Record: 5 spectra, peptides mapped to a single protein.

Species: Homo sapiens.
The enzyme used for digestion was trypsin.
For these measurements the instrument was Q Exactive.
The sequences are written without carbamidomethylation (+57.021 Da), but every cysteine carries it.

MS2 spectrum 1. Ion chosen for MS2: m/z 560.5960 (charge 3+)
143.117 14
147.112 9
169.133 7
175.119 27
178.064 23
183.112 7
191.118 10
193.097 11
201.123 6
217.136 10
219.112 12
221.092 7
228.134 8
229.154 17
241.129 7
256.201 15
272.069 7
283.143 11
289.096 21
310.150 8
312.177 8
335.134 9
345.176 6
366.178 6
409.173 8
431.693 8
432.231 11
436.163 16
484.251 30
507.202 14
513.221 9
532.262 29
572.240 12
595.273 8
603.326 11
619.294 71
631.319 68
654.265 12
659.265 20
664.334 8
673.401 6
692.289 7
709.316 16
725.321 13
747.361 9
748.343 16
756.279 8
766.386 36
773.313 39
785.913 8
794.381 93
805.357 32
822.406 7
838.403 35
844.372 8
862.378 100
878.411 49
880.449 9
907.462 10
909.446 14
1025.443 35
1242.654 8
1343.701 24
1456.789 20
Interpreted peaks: b_6 (794.381), b_5 (631.319), y_6 (773.313), a_6 (766.386), b_4 (484.251), y_5 (659.265), y_6-64 (709.316), y_4 (572.240), a_5 (603.326), b_7 (907.462), y_1 (147.112), y_6-17 (756.279), y_5-64 (595.273), y_3 (409.173), b_2-17 (241.129), y_3-64 (345.176)
Matches:
1. TRPEFYLNSYM[Oxidation]N[Deamidated]K, 0.99

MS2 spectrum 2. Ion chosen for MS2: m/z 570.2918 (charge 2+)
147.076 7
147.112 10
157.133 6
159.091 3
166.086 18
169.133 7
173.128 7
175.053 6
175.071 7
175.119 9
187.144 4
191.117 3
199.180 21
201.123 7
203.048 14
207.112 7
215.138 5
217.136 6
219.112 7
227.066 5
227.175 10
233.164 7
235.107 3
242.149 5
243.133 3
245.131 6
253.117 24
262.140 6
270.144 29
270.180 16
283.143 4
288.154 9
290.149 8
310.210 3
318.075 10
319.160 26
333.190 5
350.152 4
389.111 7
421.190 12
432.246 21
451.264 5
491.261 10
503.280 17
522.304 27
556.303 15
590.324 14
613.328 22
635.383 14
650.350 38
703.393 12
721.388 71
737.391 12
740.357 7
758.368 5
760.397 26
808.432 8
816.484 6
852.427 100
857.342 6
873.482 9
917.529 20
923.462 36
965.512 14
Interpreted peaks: y_8 (852.427), y_7 (721.388), y_6 (650.350), b_3-18 (270.144), y_3 (319.160), y_4 (432.246), y_5 (503.280), y_9 (965.512), internal-MAFA (421.190), y_1 (147.112), b_3 (288.154), internal-AFA (290.149), internal-SI (201.123), b_2 (175.071), a_2 (147.076), internal-SI-28 (173.128), internal-AF (219.112), internal-IM-28 (217.136), internal-IM (245.131), y_2 (262.140), internal-AIG (242.149), internal-MAF (350.152), internal-AF-28 (191.117)
Matches:
1. SSIMAFAIGN[Deamidated]K, 0.99

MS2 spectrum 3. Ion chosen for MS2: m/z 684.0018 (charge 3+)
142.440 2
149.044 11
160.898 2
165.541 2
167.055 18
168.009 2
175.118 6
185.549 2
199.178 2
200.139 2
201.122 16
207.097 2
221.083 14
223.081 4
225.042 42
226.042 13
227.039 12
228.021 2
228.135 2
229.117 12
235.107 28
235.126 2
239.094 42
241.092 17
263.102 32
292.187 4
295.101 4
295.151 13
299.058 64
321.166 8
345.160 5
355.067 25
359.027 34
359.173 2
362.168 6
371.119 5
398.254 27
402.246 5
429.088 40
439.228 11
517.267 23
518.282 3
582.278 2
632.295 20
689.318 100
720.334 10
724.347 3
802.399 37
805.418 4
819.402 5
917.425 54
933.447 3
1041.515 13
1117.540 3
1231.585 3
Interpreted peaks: y_6 (689.318), y_8 (917.425), y_7 (802.399), b_2 (263.102), a_2 (235.107), y_4 (517.267), y_5 (632.295), internal-SL (201.122), internal-LD (229.117), b_6 (720.334), b_3 (362.168), y_1 (175.118), b_7 (819.402), y_6^2 (345.160), y_3 (402.246), b_8 (933.447), y_10 (1117.540), y_11 (1231.585), internal-MNL (359.173)
Matches:
1. DFVMNLVNSLDIGN[Deamidated]DNIR, 0.99

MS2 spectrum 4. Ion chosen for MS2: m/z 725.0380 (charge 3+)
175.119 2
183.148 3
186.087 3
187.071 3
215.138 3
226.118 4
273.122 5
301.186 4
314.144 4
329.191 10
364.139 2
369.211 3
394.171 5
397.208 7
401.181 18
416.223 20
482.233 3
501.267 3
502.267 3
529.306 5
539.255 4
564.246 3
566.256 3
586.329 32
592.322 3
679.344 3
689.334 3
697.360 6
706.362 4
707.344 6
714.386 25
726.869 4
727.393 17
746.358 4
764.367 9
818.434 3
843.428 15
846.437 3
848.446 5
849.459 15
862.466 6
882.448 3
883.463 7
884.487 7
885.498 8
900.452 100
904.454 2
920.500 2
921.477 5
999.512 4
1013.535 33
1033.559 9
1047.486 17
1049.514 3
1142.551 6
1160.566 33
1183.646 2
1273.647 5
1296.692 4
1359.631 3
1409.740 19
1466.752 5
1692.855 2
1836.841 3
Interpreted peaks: y_9 (900.452), b_14 (1160.566), y_10 (1013.535), y_6 (586.329), y_7 (714.386), y_4 (416.223), y_14 (1409.740), b_13 (1047.486), y_8 (843.428), y_3 (329.191), b_10 (764.367), internal-P[Oxidation]P[Oxidation]GL (397.208), y_7-17 (697.360), b_9 (707.344), b_14-18 (1142.551), y_5 (529.306), b_15 (1273.647), y_15 (1466.752), b_5-17 (394.171), y_20-18^2 (921.477), y_13 (1296.692), b_7 (539.255), b_4 (314.144), b_10-18 (746.358), internal-GPA (226.118), internal-GE (187.071), y_12^2 (592.322), y_18^2 (846.437), b_6 (482.233), b_9-18 (689.334), a_9 (679.344), internal-QG (186.087), y_1 (175.119), y_12 (1183.646)
Matches:
1. GAQGPAGPAGP[Oxidation]P[Oxidation]GLIGEQGISGPR, 0.90

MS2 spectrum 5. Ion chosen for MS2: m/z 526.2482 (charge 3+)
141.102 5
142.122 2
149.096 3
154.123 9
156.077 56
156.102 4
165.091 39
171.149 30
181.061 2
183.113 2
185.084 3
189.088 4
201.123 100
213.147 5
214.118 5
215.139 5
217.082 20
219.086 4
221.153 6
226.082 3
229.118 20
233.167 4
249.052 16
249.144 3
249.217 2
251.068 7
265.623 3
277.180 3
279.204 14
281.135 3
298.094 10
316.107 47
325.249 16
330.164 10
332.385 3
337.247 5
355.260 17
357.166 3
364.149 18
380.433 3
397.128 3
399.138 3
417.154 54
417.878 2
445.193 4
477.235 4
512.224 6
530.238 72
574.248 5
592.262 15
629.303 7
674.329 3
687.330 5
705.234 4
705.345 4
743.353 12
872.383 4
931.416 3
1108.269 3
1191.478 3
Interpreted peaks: a_2 (201.123), y_4 (530.238), y_1 (156.077), y_3 (417.154), y_2 (316.107), internal-TD (217.082), b_2 (229.118), internal-TDF (364.149), b_5 (592.262), y_6 (743.353), b_3 (330.164), y_2-18 (298.094), y_5 (629.303), y_4-18 (512.224), b_5-18 (574.248), internal-LT (215.139), b_6-18 (687.330), internal-NV (214.118), b_4 (445.193), internal-LTDF (477.235), b_6 (705.345), internal-TD-28 (189.088), y_7 (872.383), y_4^2 (265.623)
Matches:
1. DLTDFLENVLTCH, 0.99

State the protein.
Collagen alpha-3(VI) chain (COL6A3, P12111).